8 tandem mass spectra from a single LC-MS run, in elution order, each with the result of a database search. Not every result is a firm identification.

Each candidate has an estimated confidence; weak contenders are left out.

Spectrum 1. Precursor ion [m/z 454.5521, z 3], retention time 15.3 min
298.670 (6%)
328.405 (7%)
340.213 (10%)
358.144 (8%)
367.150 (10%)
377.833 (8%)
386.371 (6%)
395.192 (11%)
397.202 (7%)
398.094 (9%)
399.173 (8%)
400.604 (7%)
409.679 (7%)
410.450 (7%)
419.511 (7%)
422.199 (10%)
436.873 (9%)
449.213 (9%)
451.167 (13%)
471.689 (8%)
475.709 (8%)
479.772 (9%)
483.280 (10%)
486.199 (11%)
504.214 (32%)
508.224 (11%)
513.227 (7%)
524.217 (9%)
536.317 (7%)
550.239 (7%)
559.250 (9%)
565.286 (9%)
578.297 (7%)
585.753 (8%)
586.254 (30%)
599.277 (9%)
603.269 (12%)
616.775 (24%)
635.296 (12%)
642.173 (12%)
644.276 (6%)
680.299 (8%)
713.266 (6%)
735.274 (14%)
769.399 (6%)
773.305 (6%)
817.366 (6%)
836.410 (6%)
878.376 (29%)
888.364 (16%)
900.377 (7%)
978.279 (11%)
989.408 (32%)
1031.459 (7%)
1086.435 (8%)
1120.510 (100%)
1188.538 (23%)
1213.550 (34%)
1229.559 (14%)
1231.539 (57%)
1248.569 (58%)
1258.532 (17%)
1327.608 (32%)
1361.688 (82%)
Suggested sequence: LQLEEEQHRR with an aluminium ion in place of three protons (+23.958 Da) (unlocalised)
Reliability: 0.90
Peak identities:
298.670 (6%) [y(4)++]
328.405 (7%) [n/a]
340.213 (10%) [n/a]
358.144 (8%) [n/a]
367.150 (10%) [n/a]
377.833 (8%) [n/a]
386.371 (6%) [n/a]
395.192 (11%) [n/a]
397.202 (7%) [n/a]
398.094 (9%) [n/a]
399.173 (8%) [n/a]
400.604 (7%) [n/a]
409.679 (7%) [n/a]
410.450 (7%) [n/a]
419.511 (7%) [n/a]
422.199 (10%) [n/a]
436.873 (9%) [n/a]
449.213 (9%) [n/a]
451.167 (13%) [n/a]
471.689 (8%) [n/a]
475.709 (8%) [n/a]
479.772 (9%) [n/a]
483.280 (10%) [n/a]
486.199 (11%) [n/a]
504.214 (32%) [y(7)++]
508.224 (11%) [n/a]
513.227 (7%) [n/a]
524.217 (9%) [n/a]
536.317 (7%) [n/a]
550.239 (7%) [n/a]
559.250 (9%) [n/a]
565.286 (9%) [n/a]
578.297 (7%) [n/a]
585.753 (8%) [b(9)-NH3++]
586.254 (30%) [n/a]
599.277 (9%) [n/a]
603.269 (12%) [n/a]
616.775 (24%) [n/a]
635.296 (12%) [n/a]
642.173 (12%) [n/a]
644.276 (6%) [n/a]
680.299 (8%) [n/a]
713.266 (6%) [n/a]
735.274 (14%) [n/a]
769.399 (6%) [n/a]
773.305 (6%) [n/a]
817.366 (6%) [n/a]
836.410 (6%) [n/a]
878.376 (29%) [y(6)]
888.364 (16%) [n/a]
900.377 (7%) [n/a]
978.279 (11%) [n/a]
989.408 (32%) [y(7)-H2O]
1031.459 (7%) [n/a]
1086.435 (8%) [n/a]
1120.510 (100%) [y(8)]
1188.538 (23%) [n/a]
1213.550 (34%) [n/a]
1229.559 (14%) [n/a]
1231.539 (57%) [y(9)-NH3]
1248.569 (58%) [y(9)]
1258.532 (17%) [n/a]
1327.608 (32%) [n/a]
1361.688 (82%) [n/a]

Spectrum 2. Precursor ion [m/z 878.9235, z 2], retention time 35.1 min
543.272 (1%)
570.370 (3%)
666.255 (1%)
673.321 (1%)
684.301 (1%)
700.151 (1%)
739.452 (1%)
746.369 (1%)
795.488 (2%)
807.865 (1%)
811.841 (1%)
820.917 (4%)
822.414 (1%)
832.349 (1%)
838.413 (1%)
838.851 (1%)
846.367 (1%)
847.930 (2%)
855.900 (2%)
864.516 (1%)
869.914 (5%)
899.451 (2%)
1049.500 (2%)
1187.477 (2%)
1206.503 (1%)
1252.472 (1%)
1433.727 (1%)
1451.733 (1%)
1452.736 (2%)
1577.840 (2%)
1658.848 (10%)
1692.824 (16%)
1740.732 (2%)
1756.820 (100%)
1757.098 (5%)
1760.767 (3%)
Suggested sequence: AM[+15.9949]STTSISS[+79.9663]PQPGKLR
Reliability: 0.55
Alternatives: AM[+15.9949]STTSIS[+79.9663]SPQPGKLR, probability 0.05; something else, probability 0.40
Peak identities under the best match:
543.272 (1%) [n/a]
570.370 (3%) [y(5)]
666.255 (1%) [n/a]
673.321 (1%) [n/a]
684.301 (1%) [n/a]
700.151 (1%) [n/a]
739.452 (1%) [n/a]
746.369 (1%) [n/a]
795.488 (2%) [y(7)]
807.865 (1%) [n/a]
811.841 (1%) [n/a]
820.917 (4%) [n/a]
822.414 (1%) [n/a]
832.349 (1%) [n/a]
838.413 (1%) [n/a]
838.851 (1%) [n/a]
846.367 (1%) [n/a]
847.930 (2%) [n/a]
855.900 (2%) [n/a]
864.516 (1%) [y(8)-H3PO4]
869.914 (5%) [precursor-H2O++]
899.451 (2%) [n/a]
1049.500 (2%) [y(9)]
1187.477 (2%) [b(11)]
1206.503 (1%) [n/a]
1252.472 (1%) [n/a]
1433.727 (1%) [y(13)-H2O]
1451.733 (1%) [y(13)]
1452.736 (2%) [y(13) iso1]
1577.840 (2%) [n/a]
1658.848 (10%) [n/a]
1692.824 (16%) [n/a]
1740.732 (2%) [n/a]
1756.820 (100%) [n/a]
1757.098 (5%) [n/a]
1760.767 (3%) [n/a]

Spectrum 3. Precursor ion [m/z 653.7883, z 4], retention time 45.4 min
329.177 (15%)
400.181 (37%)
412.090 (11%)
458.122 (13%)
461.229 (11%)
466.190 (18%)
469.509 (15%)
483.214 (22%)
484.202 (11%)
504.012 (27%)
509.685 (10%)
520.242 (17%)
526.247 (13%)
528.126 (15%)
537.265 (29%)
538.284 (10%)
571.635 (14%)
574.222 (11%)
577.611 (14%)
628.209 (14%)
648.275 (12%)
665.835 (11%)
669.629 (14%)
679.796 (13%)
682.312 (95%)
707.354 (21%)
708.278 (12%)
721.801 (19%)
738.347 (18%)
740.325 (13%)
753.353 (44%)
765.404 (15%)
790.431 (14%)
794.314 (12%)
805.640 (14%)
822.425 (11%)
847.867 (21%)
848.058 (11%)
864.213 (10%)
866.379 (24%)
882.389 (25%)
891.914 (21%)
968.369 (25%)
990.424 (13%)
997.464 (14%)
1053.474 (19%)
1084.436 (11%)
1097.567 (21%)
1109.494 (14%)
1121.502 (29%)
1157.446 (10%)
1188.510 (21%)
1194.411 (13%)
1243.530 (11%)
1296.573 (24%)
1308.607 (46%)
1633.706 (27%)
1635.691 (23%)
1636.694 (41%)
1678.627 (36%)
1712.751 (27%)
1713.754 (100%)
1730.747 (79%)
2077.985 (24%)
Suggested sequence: unidentified

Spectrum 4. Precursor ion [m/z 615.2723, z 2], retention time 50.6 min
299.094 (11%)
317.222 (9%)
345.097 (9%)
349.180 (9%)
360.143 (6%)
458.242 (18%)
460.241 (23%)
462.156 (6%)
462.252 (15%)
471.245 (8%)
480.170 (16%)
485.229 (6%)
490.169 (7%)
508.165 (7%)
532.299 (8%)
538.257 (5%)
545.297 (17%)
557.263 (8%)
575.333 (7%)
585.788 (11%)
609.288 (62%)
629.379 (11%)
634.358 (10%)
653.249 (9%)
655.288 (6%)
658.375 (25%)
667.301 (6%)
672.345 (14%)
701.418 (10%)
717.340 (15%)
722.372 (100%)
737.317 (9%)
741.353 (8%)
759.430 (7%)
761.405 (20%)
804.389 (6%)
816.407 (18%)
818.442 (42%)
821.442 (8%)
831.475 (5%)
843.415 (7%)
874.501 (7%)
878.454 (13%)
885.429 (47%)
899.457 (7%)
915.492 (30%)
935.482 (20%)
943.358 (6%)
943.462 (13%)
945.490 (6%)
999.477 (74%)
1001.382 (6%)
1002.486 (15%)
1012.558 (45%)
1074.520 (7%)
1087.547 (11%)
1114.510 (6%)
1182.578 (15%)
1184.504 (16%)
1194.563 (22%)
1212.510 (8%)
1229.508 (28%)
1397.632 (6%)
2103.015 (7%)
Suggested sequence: N[+0.9840]DGGYLM[+15.9949]IDSK
Reliability: 0.98
Molecular formula: C51H80N12O21S
Calculated mass: 1228.5282 Da
Peak identities:
299.094 (11%) [n/a]
317.222 (9%) [n/a]
345.097 (9%) [n/a]
349.180 (9%) [n/a]
360.143 (6%) [n/a]
458.242 (18%) [n/a]
460.241 (23%) [n/a]
462.156 (6%) [n/a]
462.252 (15%) [y(4)]
471.245 (8%) [n/a]
480.170 (16%) [a(5)]
485.229 (6%) [n/a]
490.169 (7%) [n/a]
508.165 (7%) [b(5)]
532.299 (8%) [n/a]
538.257 (5%) [n/a]
545.297 (17%) [n/a]
557.263 (8%) [n/a]
575.333 (7%) [n/a]
585.788 (11%) [n/a]
609.288 (62%) [y(5)]
629.379 (11%) [n/a]
634.358 (10%) [n/a]
653.249 (9%) [n/a]
655.288 (6%) [n/a]
658.375 (25%) [y(6)-CH4SO]
667.301 (6%) [n/a]
672.345 (14%) [n/a]
701.418 (10%) [n/a]
717.340 (15%) [n/a]
722.372 (100%) [y(6)]
737.317 (9%) [n/a]
741.353 (8%) [n/a]
759.430 (7%) [n/a]
761.405 (20%) [n/a]
804.389 (6%) [n/a]
816.407 (18%) [n/a]
818.442 (42%) [n/a]
821.442 (8%) [y(7)-CH4SO]
831.475 (5%) [n/a]
843.415 (7%) [n/a]
874.501 (7%) [n/a]
878.454 (13%) [y(8)-CH4SO]
885.429 (47%) [y(7)]
899.457 (7%) [n/a]
915.492 (30%) [n/a]
935.482 (20%) [y(9)-CH4SO]
943.358 (6%) [n/a]
943.462 (13%) [n/a]
945.490 (6%) [n/a]
999.477 (74%) [y(9)]
1001.382 (6%) [n/a]
1002.486 (15%) [n/a]
1012.558 (45%) [n/a]
1074.520 (7%) [n/a]
1087.547 (11%) [n/a]
1114.510 (6%) [y(10)]
1182.578 (15%) [n/a]
1184.504 (16%) [n/a]
1194.563 (22%) [n/a]
1212.510 (8%) [n/a]
1229.508 (28%) [n/a]
1397.632 (6%) [n/a]
2103.015 (7%) [n/a]

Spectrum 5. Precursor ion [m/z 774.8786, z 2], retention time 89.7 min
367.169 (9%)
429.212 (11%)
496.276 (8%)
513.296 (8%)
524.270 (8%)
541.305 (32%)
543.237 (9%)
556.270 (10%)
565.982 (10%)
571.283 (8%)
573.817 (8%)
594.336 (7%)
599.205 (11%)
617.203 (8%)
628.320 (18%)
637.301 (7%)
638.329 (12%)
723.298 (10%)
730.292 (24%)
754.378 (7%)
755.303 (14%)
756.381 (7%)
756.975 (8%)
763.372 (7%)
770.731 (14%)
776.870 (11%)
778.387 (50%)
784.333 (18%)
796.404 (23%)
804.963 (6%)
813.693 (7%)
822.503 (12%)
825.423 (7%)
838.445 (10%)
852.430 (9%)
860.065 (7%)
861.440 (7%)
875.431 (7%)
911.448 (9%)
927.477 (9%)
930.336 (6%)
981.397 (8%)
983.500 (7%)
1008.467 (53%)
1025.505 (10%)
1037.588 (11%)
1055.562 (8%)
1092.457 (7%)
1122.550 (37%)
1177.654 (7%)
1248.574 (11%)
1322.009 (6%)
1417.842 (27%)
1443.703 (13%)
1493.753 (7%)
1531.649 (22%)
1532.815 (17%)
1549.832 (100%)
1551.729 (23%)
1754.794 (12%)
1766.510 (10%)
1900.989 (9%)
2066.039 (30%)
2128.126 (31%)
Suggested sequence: LANELPDW[+15.9949]FQTAK
Reliability: 0.35
Alternatives: something else, probability 0.65
Peak identities:
367.169 (9%) [n/a]
429.212 (11%) [n/a]
496.276 (8%) [n/a]
513.296 (8%) [n/a]
524.270 (8%) [b(5)-NH3]
541.305 (32%) [b(5)]
543.237 (9%) [n/a]
556.270 (10%) [n/a]
565.982 (10%) [n/a]
571.283 (8%) [n/a]
573.817 (8%) [n/a]
594.336 (7%) [y(5)]
599.205 (11%) [n/a]
617.203 (8%) [n/a]
628.320 (18%) [n/a]
637.301 (7%) [n/a]
638.329 (12%) [n/a]
723.298 (10%) [n/a]
730.292 (24%) [n/a]
754.378 (7%) [n/a]
755.303 (14%) [n/a]
756.381 (7%) [n/a]
756.975 (8%) [n/a]
763.372 (7%) [n/a]
770.731 (14%) [n/a]
776.870 (11%) [n/a]
778.387 (50%) [y(6)-H2O]
784.333 (18%) [n/a]
796.404 (23%) [y(6)]
804.963 (6%) [n/a]
813.693 (7%) [n/a]
822.503 (12%) [n/a]
825.423 (7%) [n/a]
838.445 (10%) [n/a]
852.430 (9%) [n/a]
860.065 (7%) [n/a]
861.440 (7%) [n/a]
875.431 (7%) [n/a]
911.448 (9%) [n/a]
927.477 (9%) [n/a]
930.336 (6%) [n/a]
981.397 (8%) [n/a]
983.500 (7%) [n/a]
1008.467 (53%) [y(8)]
1025.505 (10%) [n/a]
1037.588 (11%) [n/a]
1055.562 (8%) [n/a]
1092.457 (7%) [n/a]
1122.550 (37%) [n/a]
1177.654 (7%) [n/a]
1248.574 (11%) [n/a]
1322.009 (6%) [n/a]
1417.842 (27%) [n/a]
1443.703 (13%) [n/a]
1493.753 (7%) [n/a]
1531.649 (22%) [n/a]
1532.815 (17%) [n/a]
1549.832 (100%) [n/a]
1551.729 (23%) [n/a]
1754.794 (12%) [n/a]
1766.510 (10%) [n/a]
1900.989 (9%) [n/a]
2066.039 (30%) [n/a]
2128.126 (31%) [n/a]

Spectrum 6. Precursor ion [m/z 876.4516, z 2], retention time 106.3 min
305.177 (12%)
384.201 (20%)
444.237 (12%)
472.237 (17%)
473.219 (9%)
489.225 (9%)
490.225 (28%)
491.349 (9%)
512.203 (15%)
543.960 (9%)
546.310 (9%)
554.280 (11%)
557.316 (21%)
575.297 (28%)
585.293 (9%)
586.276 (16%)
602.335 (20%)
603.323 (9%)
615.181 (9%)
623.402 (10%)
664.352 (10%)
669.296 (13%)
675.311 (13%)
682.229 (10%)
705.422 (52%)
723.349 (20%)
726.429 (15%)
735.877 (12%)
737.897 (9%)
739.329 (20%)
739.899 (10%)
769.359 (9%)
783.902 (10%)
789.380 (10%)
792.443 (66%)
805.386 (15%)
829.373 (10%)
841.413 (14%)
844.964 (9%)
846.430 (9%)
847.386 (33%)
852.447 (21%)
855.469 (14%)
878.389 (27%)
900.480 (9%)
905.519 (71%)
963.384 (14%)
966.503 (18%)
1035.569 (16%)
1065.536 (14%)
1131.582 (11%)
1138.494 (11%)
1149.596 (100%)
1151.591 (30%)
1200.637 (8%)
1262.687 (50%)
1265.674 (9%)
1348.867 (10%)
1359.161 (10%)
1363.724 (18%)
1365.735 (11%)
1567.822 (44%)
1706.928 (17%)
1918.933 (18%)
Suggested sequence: GW[+31.9898]ITIDEISGSIITSK
Reliability: 0.40
Alternatives: something else, probability 0.60
Peak identities:
305.177 (12%) [n/a]
384.201 (20%) [n/a]
444.237 (12%) [n/a]
472.237 (17%) [n/a]
473.219 (9%) [n/a]
489.225 (9%) [n/a]
490.225 (28%) [b(4)]
491.349 (9%) [n/a]
512.203 (15%) [n/a]
543.960 (9%) [n/a]
546.310 (9%) [n/a]
554.280 (11%) [n/a]
557.316 (21%) [n/a]
575.297 (28%) [y(11)++]
585.293 (9%) [b(5)-H2O]
586.276 (16%) [n/a]
602.335 (20%) [n/a]
603.323 (9%) [b(5)]
615.181 (9%) [n/a]
623.402 (10%) [n/a]
664.352 (10%) [n/a]
669.296 (13%) [n/a]
675.311 (13%) [n/a]
682.229 (10%) [n/a]
705.422 (52%) [y(7)]
723.349 (20%) [n/a]
726.429 (15%) [n/a]
735.877 (12%) [n/a]
737.897 (9%) [n/a]
739.329 (20%) [n/a]
739.899 (10%) [n/a]
769.359 (9%) [n/a]
783.902 (10%) [n/a]
789.380 (10%) [n/a]
792.443 (66%) [y(8)]
805.386 (15%) [n/a]
829.373 (10%) [b(7)-H2O]
841.413 (14%) [n/a]
844.964 (9%) [n/a]
846.430 (9%) [n/a]
847.386 (33%) [b(7)]
852.447 (21%) [n/a]
855.469 (14%) [n/a]
878.389 (27%) [n/a]
900.480 (9%) [n/a]
905.519 (71%) [y(9)]
963.384 (14%) [n/a]
966.503 (18%) [n/a]
1035.569 (16%) [n/a]
1065.536 (14%) [n/a]
1131.582 (11%) [y(11)-H2O]
1138.494 (11%) [n/a]
1149.596 (100%) [y(11)]
1151.591 (30%) [n/a]
1200.637 (8%) [n/a]
1262.687 (50%) [y(12)]
1265.674 (9%) [n/a]
1348.867 (10%) [n/a]
1359.161 (10%) [n/a]
1363.724 (18%) [y(13)]
1365.735 (11%) [n/a]
1567.822 (44%) [n/a]
1706.928 (17%) [n/a]
1918.933 (18%) [n/a]

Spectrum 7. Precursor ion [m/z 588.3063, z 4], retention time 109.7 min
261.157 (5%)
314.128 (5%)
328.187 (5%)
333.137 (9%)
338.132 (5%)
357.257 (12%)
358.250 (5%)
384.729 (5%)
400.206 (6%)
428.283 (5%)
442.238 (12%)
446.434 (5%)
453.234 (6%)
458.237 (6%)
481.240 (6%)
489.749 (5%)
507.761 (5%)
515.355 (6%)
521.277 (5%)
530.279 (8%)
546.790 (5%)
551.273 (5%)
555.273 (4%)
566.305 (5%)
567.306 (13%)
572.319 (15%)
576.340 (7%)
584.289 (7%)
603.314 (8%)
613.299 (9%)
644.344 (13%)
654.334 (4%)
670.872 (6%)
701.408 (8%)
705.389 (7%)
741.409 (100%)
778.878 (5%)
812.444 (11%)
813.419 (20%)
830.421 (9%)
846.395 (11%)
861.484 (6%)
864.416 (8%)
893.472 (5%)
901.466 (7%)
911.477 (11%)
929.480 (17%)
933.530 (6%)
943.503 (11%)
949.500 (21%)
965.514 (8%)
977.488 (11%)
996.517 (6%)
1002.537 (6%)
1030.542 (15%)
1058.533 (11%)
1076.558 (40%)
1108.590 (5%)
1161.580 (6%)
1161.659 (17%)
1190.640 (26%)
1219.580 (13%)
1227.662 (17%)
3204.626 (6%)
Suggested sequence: ESKKEDLVFIFW[+15.9949]APESAPLK
Reliability: 0.40
Alternatives: something else, probability 0.60
Peak identities:
261.157 (5%) [n/a]
314.128 (5%) [n/a]
328.187 (5%) [n/a]
333.137 (9%) [n/a]
338.132 (5%) [n/a]
357.257 (12%) [n/a]
358.250 (5%) [n/a]
384.729 (5%) [n/a]
400.206 (6%) [n/a]
428.283 (5%) [y(4)]
442.238 (12%) [n/a]
446.434 (5%) [n/a]
453.234 (6%) [n/a]
458.237 (6%) [n/a]
481.240 (6%) [n/a]
489.749 (5%) [n/a]
507.761 (5%) [y(9)++]
515.355 (6%) [n/a]
521.277 (5%) [n/a]
530.279 (8%) [n/a]
546.790 (5%) [n/a]
551.273 (5%) [n/a]
555.273 (4%) [n/a]
566.305 (5%) [n/a]
567.306 (13%) [n/a]
572.319 (15%) [n/a]
576.340 (7%) [n/a]
584.289 (7%) [b(5)-H2O]
603.314 (8%) [n/a]
613.299 (9%) [n/a]
644.344 (13%) [n/a]
654.334 (4%) [n/a]
670.872 (6%) [n/a]
701.408 (8%) [n/a]
705.389 (7%) [n/a]
741.409 (100%) [y(7)]
778.878 (5%) [n/a]
812.444 (11%) [y(8)]
813.419 (20%) [n/a]
830.421 (9%) [b(7)]
846.395 (11%) [n/a]
861.484 (6%) [n/a]
864.416 (8%) [n/a]
893.472 (5%) [n/a]
901.466 (7%) [n/a]
911.477 (11%) [b(8)-H2O]
929.480 (17%) [b(8)]
933.530 (6%) [n/a]
943.503 (11%) [n/a]
949.500 (21%) [n/a]
965.514 (8%) [n/a]
977.488 (11%) [n/a]
996.517 (6%) [y(9)-H2O]
1002.537 (6%) [n/a]
1030.542 (15%) [n/a]
1058.533 (11%) [b(9)-H2O]
1076.558 (40%) [b(9)]
1108.590 (5%) [n/a]
1161.580 (6%) [y(10)]
1161.659 (17%) [n/a]
1190.640 (26%) [n/a]
1219.580 (13%) [n/a]
1227.662 (17%) [n/a]
3204.626 (6%) [n/a]

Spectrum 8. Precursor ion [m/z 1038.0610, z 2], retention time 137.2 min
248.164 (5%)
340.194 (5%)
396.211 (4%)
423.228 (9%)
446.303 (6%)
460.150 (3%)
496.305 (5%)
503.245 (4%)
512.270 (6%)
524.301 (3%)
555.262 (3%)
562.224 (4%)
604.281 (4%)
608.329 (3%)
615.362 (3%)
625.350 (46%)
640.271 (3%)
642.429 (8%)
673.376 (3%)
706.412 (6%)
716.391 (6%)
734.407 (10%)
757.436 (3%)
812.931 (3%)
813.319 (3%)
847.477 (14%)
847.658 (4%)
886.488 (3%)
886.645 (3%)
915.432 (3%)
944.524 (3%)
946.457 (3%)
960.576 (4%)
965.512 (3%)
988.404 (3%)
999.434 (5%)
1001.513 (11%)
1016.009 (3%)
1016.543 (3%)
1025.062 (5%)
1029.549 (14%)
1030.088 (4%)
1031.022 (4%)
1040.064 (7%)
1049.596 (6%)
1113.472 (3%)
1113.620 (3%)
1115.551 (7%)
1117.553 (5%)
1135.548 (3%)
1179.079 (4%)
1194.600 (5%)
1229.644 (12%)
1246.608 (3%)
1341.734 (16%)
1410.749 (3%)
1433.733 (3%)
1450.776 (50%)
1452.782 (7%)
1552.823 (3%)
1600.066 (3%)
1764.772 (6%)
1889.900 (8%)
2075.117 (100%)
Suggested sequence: unassigned

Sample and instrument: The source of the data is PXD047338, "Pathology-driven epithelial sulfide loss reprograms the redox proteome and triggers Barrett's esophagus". Biological source: Homo sapiens. Digest: trypsin. Data acquired on timsTOF Pro 2.